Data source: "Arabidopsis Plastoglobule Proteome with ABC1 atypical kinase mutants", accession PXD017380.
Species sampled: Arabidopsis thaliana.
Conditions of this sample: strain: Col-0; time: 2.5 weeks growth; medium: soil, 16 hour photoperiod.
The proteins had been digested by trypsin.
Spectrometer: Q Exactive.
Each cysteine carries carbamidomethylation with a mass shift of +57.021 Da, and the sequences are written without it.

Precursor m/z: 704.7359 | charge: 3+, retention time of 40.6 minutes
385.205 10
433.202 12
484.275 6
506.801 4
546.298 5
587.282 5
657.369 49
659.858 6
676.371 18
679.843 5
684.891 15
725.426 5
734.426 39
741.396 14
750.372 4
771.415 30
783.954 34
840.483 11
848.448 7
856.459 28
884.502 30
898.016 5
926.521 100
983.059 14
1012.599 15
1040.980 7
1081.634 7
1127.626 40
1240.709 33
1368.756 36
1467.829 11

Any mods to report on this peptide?
The answer is no.

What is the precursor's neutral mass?
2111.186 Da = 3 × (m/z − 1.00728).

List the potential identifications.
FLGDIVVQLDKLNPQVASR
Reliability: 0.99

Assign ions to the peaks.
y6 = 657.369, y7 = 771.415, y8 = 884.502, y9 = 1012.599, y9^2 = 506.801, y10 = 1127.626, y11 = 1240.709, y12 = 1368.756, y12^2 = 684.891, y13 = 1467.829, y13^2 = 734.426, y14^2 = 783.954, y15^2 = 840.483, y16^2 = 898.016, y17^2 = 926.521, y18^2 = 983.059, b4 = 433.202, b5 = 546.298, y12-NH3^2 = 676.371, y13-H2O^2 = 725.426

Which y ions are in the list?
y6, y7, y8, y9, y10, y11, y12, y13, y14, y15, y16, y17 and y18.

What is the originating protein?
Puromycin-sensitive aminopeptidase (MPA1, Q8H0S9), residues 819 to 837 (shared; other genes: 5).

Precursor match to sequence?
m/z calculated: 704.7319. Resulting error: +5.7 ppm.

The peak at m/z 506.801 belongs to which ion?
The peak at m/z 506.801 is the ion y9^2, which here means the last 9 residues (KLNPQVASR), charge 2+.